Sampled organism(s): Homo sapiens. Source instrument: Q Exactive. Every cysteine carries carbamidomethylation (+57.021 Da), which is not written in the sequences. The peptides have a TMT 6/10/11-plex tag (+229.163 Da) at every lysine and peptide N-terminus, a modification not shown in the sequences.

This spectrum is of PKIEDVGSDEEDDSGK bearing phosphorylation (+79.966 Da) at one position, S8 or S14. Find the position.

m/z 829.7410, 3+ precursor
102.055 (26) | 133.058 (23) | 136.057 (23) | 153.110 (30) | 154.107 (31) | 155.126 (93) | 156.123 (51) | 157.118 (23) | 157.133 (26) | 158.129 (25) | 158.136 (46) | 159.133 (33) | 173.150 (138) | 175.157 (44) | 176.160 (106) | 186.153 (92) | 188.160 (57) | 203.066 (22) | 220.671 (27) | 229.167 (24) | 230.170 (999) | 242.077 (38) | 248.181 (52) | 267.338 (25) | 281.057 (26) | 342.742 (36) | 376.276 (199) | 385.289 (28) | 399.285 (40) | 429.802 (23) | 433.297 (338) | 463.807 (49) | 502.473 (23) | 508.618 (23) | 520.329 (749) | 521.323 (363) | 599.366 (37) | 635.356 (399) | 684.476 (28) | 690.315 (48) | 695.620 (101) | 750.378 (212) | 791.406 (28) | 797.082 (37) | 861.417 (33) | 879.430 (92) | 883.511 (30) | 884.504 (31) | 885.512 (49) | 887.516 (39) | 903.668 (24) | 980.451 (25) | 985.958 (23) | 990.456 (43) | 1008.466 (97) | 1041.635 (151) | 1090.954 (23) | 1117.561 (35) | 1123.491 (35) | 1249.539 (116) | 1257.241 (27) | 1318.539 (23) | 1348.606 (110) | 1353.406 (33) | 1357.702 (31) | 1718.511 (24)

The site that agrees with y3 at 520.329, y4 at 635.356 and y5 at 750.378 is S8 and not S14. PKIEDVGS(ph)DEEDDSGK, with S8 as the site.

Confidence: near certain, 99%
Interpreted peaks:
230.170,whole tag
520.329,y3
635.356,y4
521.323,b5(2+)
433.297,y2
750.378,y5
376.276,y1
1041.635,b5
1249.539,y10-98
1348.606,y11-98
1008.466,y7
879.430,y6
463.807,b4(2+)
990.456,y7-18
399.285,b3(2+)
599.366,b7(2+)
797.082,precursor-98(3+)
342.742,b2(2+)
1123.491,y8
861.417,y6-18
684.476,b2
102.055,imm E
203.066,internal DS